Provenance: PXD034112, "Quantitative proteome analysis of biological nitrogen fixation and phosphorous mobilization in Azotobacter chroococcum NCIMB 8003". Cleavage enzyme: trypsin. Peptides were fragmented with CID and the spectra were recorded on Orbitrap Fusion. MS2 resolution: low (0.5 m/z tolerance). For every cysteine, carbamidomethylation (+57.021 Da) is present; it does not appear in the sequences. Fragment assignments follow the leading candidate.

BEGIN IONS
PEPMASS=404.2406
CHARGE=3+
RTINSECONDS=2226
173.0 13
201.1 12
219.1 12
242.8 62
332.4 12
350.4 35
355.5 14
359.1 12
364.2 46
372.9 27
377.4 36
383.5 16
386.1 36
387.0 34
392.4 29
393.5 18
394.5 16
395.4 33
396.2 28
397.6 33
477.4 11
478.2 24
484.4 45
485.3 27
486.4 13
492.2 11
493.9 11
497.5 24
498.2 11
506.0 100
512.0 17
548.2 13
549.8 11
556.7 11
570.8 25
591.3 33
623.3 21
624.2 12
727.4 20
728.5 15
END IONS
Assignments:
  484.4 y4
  392.4 y7++
  506.0 y9++
  570.8 y10++
  201.1 b2
  727.4 b7
  173.0 a2
  242.8 y4++ or b5++
  364.2 b7++ or y6++
Best candidate: AEARGELPVLR - secure
Chemical formula: C52H91N17O16
Monoisotopic mass: 1209.6830 Da
Matched intensity: 36%
Bond coverage: 4 of 10
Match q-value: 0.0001
Residues the ladder does not order: A3-R4, G5-L7, P8-R11